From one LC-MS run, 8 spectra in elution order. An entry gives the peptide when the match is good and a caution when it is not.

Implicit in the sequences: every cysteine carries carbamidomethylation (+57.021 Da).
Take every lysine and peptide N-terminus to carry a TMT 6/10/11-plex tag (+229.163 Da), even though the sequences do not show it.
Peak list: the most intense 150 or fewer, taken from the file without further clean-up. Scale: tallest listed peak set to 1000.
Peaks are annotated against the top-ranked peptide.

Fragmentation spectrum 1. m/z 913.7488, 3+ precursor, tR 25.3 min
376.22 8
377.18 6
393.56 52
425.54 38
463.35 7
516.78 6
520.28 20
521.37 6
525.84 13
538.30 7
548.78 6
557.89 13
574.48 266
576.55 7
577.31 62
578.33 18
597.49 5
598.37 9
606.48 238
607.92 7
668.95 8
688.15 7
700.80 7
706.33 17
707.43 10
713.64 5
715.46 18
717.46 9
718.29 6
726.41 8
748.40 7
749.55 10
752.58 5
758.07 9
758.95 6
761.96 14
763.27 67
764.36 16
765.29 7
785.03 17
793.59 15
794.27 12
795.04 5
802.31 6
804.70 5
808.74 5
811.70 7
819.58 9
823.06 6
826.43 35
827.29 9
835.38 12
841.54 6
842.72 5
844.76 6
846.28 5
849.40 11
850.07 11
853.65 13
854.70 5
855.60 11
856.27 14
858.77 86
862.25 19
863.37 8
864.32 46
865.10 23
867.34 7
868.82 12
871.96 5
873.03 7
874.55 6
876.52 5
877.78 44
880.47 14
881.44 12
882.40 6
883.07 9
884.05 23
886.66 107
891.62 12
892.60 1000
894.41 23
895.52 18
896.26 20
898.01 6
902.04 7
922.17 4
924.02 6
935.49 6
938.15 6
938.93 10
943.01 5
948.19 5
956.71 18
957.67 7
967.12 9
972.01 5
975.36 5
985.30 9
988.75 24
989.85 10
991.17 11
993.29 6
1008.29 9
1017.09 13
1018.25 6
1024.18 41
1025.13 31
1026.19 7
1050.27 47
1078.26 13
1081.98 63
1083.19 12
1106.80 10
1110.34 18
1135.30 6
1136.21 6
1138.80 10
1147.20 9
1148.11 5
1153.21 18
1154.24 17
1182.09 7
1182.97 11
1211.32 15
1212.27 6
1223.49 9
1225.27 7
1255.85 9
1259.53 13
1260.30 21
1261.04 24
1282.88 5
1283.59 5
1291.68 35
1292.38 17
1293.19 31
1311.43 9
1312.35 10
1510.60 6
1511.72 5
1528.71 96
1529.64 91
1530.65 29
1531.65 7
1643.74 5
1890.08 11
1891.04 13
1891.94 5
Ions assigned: 520.28 (y3+ +GSK), 763.27 (y6+ +GEG), 864.32 (y7+ +T), 1024.18 (y8+ +C), 1528.71 (y13+), 606.48 (b6++), 858.77 (b11++), 988.75 (b13++ +CT), 1081.98 (b15++ +GE), 521.37 (y3+ iso1), 764.36 (y6+ iso1), 1025.13 (y8+ iso1), 1529.64 (y13+ iso1)
Possible identities:
1. M(ox)KDCSN(deam)GCSAECTGEGGSK - 95%

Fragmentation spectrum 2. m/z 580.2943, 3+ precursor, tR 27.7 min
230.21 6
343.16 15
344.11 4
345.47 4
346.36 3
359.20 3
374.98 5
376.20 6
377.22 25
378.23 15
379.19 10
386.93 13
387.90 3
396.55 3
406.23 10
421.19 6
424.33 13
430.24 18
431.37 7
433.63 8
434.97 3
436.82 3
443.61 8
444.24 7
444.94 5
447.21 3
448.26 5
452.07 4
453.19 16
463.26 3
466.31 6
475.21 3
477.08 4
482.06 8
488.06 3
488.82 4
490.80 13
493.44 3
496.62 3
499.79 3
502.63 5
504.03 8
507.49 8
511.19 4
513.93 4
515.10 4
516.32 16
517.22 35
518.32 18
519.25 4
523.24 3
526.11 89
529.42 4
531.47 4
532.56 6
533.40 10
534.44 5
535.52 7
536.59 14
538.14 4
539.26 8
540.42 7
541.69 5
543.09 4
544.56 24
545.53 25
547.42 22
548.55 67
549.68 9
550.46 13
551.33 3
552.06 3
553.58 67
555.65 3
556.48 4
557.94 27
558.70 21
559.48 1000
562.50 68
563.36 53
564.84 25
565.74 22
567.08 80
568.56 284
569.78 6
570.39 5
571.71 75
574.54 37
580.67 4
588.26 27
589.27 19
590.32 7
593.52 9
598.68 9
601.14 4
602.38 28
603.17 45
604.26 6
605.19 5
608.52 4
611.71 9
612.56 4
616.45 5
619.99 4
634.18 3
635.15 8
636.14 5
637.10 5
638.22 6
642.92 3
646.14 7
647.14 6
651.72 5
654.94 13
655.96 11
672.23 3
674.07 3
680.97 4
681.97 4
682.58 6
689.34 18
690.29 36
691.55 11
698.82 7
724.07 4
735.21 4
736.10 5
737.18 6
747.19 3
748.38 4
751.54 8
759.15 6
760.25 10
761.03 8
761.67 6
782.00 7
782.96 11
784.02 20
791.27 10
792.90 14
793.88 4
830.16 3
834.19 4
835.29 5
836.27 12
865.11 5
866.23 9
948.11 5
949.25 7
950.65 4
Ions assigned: 517.22 (y5+), 588.26 (y6+ +A), 377.22 (b1+ +M(ox)), 690.29 (b4+ +ELA)
Possible identities:
1. M(ox)ELAGSNTTASSPAR at M+1 - 90%

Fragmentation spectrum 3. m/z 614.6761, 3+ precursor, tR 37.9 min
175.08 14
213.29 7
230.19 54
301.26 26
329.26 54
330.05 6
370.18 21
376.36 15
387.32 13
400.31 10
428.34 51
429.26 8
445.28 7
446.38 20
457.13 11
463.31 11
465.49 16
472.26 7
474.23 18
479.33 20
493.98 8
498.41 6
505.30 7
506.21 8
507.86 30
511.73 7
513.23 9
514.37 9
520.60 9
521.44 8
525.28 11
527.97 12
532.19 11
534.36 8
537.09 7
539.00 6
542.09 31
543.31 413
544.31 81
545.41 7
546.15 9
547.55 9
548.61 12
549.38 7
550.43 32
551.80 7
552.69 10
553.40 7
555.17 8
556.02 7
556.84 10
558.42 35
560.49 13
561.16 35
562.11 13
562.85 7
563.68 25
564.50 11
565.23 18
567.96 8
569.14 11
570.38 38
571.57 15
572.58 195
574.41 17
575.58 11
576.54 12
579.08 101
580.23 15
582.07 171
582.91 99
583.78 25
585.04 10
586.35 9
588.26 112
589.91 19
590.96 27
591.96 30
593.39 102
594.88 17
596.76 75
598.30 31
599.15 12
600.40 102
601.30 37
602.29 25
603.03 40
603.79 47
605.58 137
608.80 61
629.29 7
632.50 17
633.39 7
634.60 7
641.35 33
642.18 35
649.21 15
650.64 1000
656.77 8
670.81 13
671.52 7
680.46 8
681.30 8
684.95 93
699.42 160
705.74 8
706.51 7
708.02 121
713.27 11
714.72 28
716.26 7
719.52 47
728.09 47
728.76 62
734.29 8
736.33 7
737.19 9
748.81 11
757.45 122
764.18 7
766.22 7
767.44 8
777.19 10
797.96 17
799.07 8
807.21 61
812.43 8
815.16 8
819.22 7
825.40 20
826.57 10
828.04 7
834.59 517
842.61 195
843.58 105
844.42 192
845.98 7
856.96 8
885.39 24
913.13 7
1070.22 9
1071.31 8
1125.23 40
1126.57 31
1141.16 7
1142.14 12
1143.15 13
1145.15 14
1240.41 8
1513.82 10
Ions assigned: 699.42 (y7+), 885.39 (y9+ +GE), 650.64 (y11++ +GK), 708.02 (y12++ +N(deam)), 757.45 (y13++ +V), 329.26 (b1+ +V), 428.34 (b2+ +V), 543.31 (b3+ +N(deam)), 600.40 (b4+ +G), 507.86 (b6++ +KG), 572.58 (b7++ +E), 684.95 (b10++ +GPA), 728.76 (b11++ +S), 834.59 (b13++ +PD), 370.18 (y3-NH3+), 591.96 (b8-H2O++), 719.52 (b11-H2O++), 301.26 (a1+), 608.80 (precursor-H2O+++), 429.26 (b2+ iso1), 544.31 (b3+ iso1), 601.30 (b4+ iso1)
Possible identities:
1. VVN(deam)GKGEGPASPDR - 98%

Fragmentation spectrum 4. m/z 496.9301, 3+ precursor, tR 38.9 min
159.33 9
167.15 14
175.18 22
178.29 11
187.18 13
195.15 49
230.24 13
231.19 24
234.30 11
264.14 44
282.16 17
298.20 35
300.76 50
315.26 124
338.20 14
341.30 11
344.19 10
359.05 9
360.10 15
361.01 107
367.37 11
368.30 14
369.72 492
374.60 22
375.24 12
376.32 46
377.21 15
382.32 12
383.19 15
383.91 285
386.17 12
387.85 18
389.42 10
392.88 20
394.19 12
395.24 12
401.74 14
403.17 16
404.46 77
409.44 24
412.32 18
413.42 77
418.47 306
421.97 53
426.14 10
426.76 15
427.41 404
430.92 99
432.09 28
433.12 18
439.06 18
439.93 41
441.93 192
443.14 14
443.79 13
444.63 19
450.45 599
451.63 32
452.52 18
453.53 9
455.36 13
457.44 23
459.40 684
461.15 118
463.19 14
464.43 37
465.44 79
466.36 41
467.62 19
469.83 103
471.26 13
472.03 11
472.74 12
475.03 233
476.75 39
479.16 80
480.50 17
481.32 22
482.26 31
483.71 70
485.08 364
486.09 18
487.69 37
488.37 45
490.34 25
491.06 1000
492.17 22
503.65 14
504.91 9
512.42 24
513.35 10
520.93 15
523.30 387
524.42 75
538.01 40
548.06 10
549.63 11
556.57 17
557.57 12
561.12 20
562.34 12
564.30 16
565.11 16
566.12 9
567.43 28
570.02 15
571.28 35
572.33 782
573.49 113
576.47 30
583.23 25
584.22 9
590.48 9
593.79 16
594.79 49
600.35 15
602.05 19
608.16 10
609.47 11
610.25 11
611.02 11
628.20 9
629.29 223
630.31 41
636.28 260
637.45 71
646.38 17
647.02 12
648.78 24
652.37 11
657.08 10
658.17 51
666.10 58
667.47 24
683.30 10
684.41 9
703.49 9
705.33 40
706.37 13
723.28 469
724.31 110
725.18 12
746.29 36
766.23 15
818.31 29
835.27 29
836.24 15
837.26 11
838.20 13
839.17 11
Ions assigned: 523.30 (y4+), 636.28 (y5+ +I), 723.28 (y6+ +S), 430.92 (y7++ +H), 459.40 (y8++ +G), 572.33 (b3+ +NLN(deam)), 629.29 (b4+ +G), 315.26 (b4++), 383.91 (b5++ +H), 427.41 (b6++ +S), 483.71 (b7++ +I), 475.03 (b7-H2O++ or b7-NH3++), 491.06 (precursor-H2O+++), 524.42 (y4+ iso1), 630.31 (b4+ iso1), 637.45 (y5+ iso1), 724.31 (y6+ iso1)
Possible identities:
1. NLN(deam)GHSIGQYR - 98%

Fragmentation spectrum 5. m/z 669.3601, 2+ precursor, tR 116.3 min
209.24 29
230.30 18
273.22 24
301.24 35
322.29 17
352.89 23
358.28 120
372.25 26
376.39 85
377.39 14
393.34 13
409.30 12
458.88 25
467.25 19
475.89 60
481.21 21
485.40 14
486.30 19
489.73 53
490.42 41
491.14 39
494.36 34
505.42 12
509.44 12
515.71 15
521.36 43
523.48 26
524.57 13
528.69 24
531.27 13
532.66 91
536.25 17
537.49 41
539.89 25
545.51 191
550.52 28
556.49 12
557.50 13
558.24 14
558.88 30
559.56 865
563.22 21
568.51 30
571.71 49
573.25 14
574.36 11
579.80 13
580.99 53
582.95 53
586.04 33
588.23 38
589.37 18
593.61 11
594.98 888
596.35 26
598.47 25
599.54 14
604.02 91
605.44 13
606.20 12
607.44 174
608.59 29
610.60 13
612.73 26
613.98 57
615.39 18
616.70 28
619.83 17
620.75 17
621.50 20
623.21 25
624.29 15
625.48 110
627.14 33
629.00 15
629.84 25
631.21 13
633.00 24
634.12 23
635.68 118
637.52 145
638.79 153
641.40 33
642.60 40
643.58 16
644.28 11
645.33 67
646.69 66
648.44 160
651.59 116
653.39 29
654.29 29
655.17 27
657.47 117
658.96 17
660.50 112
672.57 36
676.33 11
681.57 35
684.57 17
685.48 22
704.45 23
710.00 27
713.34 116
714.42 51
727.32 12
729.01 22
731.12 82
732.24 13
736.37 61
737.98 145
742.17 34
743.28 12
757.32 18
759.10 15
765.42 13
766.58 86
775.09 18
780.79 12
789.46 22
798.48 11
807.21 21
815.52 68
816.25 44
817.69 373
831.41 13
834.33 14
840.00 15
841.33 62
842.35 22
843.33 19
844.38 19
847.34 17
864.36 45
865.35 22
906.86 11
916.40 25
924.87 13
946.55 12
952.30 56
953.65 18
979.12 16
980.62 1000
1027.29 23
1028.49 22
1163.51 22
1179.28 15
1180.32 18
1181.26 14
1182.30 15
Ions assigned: 358.28 (y3+ +HAM), 521.36 (y4+ +Y), 731.12 (y6+ +PL), 494.36 (b2+ +YT), 607.44 (b3+ +L), 704.45 (b4+ +P), 817.69 (b5+ +L), 980.62 (b6+ +Y), 559.56 (b7++ +H), 594.98 (b8++ +A), 660.50 (precursor-H2O++), 608.59 (b3+ iso1), 732.24 (y6+ iso1)
Possible identities:
1. YTLPLYHAM - 99%

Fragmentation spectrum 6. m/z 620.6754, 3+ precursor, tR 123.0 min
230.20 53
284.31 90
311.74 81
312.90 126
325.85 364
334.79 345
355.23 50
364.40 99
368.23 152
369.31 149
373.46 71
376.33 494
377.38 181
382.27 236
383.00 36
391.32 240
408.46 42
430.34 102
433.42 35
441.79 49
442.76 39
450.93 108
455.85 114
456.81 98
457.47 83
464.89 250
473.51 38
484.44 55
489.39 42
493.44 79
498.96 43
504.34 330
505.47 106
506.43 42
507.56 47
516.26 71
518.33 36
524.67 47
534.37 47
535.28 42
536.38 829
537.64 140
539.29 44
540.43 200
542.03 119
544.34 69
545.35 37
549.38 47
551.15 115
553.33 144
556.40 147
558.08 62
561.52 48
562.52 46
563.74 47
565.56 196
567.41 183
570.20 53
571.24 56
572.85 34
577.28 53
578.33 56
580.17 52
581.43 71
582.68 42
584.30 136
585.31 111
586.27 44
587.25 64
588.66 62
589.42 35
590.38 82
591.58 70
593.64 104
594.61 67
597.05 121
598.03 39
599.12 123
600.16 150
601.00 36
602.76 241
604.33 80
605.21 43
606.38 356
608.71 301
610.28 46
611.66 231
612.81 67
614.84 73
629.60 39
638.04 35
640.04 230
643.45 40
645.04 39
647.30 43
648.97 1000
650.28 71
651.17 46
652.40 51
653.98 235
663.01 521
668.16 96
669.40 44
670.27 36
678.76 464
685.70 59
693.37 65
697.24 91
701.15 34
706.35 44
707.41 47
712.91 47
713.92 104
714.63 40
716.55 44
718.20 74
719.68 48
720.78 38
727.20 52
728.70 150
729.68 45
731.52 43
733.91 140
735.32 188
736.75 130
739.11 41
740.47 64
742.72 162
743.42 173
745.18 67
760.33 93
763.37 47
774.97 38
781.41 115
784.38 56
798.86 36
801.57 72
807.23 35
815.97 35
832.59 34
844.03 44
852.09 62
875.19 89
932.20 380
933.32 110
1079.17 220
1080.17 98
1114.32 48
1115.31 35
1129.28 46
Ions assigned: 376.33 (y1+ +K), 536.38 (y2+ +C), 648.97 (y3+ +L), 875.19 (y5+ +D(-h2o)E), 932.20 (y6+ +G), 540.43 (y7++ +F), 430.34 (b2+ +SL), 567.41 (b3+ +H), 284.31 (b3++), 668.16 (b4+ +T), 334.79 (b4++), 781.41 (b5+ +L), 391.32 (b5++), 464.89 (b6++ +F), 542.03 (b8++ +GD(-h2o)), 606.38 (b9++ +E), 663.01 (b10++ +L), 742.72 (b11++ +C), 760.33 (y4-H2O+), 455.85 (b6-H2O++), 653.98 (b10-H2O++), 733.91 (b11-H2O++), 377.38 (y1+ iso1), 933.32 (y6+ iso1)
Possible identities:
1. SLHTLFGD(-h2o)ELCK - 50%
2. SLHTLFGDE(-h2o)LCK - 35%

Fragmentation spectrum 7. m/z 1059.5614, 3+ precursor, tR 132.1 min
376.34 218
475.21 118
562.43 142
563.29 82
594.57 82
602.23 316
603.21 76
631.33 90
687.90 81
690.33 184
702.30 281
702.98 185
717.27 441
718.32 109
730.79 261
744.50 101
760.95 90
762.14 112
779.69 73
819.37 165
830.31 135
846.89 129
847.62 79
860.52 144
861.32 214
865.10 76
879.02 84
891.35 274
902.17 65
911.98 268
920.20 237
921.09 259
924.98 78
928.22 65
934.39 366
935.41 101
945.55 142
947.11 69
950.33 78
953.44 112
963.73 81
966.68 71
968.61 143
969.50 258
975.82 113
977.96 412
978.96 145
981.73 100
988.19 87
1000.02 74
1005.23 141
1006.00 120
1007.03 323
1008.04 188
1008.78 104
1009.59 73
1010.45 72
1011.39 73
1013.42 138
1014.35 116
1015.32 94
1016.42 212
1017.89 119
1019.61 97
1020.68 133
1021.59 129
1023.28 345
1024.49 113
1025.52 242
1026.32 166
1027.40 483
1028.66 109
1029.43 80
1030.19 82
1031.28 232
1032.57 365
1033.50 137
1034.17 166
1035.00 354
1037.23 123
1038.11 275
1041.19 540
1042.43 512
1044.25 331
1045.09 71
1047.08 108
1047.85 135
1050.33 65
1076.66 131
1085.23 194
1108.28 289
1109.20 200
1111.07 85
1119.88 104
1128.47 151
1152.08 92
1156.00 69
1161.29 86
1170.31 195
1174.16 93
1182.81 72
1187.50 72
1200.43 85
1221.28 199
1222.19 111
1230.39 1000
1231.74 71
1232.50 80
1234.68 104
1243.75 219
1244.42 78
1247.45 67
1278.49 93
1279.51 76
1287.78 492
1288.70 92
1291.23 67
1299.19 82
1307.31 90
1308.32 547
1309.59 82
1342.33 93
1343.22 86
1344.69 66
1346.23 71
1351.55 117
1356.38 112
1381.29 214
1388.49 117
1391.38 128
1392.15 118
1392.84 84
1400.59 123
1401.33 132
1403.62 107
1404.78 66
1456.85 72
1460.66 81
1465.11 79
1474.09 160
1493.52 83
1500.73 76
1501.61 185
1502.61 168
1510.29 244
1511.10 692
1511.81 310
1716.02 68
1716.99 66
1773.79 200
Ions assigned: 475.21 (y2+ +VK), 690.33 (y4+ +QS), 819.37 (y5+ +E), 920.20 (y6+ +T), 1108.28 (y8+ +TS), 1308.32 (y10+ +SL), 1230.39 (y18++), 1287.78 (y19++ +D), 602.23 (b4+), 717.27 (b5+ +D), 830.31 (b6+ +L), 1187.50 (b7+ +K), 1403.62 (b9+ +SE), 702.30 (b9++), 1460.66 (b10+ +G), 730.79 (b10++), 934.39 (b13++ +PYF), 977.96 (b14++ +S), 1035.00 (b15++ +L), 1085.23 (b16++ +T), 1128.47 (b17++ +S), 1243.75 (b19++ +TE), 1400.59 (b22++ +QSV), 603.21 (b4+ iso1), 718.32 (b5+ iso1), 1109.20 (y8+ iso1), 1404.78 (b9+ iso1)
Possible identities:
1. GEADDLKSEGPYFSLTSTEQSVK at M+1 - 99%

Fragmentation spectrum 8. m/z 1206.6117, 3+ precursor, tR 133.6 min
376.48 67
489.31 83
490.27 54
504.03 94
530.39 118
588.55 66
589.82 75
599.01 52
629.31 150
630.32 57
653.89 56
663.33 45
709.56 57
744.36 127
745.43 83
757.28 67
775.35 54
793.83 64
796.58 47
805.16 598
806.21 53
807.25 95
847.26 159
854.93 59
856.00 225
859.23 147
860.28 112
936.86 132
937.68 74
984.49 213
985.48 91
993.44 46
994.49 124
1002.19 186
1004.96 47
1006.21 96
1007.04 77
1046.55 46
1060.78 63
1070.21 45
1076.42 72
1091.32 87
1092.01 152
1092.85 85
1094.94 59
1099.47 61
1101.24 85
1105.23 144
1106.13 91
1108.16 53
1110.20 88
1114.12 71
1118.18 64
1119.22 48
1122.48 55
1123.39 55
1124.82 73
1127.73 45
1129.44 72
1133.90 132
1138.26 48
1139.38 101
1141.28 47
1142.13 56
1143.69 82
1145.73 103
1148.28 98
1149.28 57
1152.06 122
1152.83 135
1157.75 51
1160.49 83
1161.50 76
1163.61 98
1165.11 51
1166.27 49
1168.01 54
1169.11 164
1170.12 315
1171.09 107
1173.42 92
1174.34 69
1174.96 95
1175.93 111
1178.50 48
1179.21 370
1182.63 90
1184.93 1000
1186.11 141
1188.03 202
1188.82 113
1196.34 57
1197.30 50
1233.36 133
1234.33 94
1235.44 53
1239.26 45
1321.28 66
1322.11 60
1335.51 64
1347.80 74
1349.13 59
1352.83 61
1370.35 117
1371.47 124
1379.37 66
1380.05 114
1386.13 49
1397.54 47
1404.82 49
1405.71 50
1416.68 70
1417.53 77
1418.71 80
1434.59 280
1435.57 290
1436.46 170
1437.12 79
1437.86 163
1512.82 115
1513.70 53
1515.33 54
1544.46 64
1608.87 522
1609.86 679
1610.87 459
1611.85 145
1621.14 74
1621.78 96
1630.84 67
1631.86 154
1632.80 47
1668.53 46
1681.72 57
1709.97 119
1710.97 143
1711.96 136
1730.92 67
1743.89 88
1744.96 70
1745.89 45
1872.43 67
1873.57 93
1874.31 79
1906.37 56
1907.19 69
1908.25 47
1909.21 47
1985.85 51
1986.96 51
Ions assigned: 489.31 (y2+ +IK), 847.26 (y5+ +CVV), 984.49 (y6+ +H), 1099.47 (y7+ +D), 1608.87 (y12+), 805.16 (y12++), 1709.97 (y13+ +T), 936.86 (y14++ +Y), 1985.85 (y15+ +L), 993.44 (y15++), 1092.01 (y17++ +PV), 530.39 (b3+ +SNV), 629.31 (b4+ +V), 744.36 (b5+ +D), 859.23 (b6+ +D), 1006.21 (b7+ +M(ox)), 1233.36 (b9+ +VQ), 1434.59 (b11+ +SN), 1630.84 (b13+ +PV), 1743.89 (b14+ +L), 1417.53 (b11-NH3+), 630.32 (b4+ iso1), 985.48 (y6+ iso1), 1007.04 (b7+ iso1), 1234.33 (b9+ iso1), 1418.71 (b11-NH3+ iso1), 1435.57 (b11+ iso1), 1710.97 (y13+ iso1), 1744.96 (b14+ iso1), 1986.96 (y15+ iso1)
Possible identities:
1. SNVVDDM(ox)VQSNPVLYTPGEEPDHCVVIK at M+2 - 98%

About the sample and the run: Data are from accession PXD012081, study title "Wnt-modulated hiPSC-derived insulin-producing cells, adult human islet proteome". The sample was sourced from Homo sapiens. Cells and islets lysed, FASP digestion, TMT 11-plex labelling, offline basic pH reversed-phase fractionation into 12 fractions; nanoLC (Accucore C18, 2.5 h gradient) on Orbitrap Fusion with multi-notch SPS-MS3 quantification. Sample details: run type: fraction series; material: hiPSC-derived pancreatic endocrine cells and adult pancreatic islets (mixed in TMT pool); extract: basic pH reversed-phase peptide fraction. Peptides were generated by digestion with trypsin. Spectra were acquired by CID fragmentation; the instrument was Orbitrap Fusion. Fragments were measured at unit resolution, so match them within 0.5 m/z.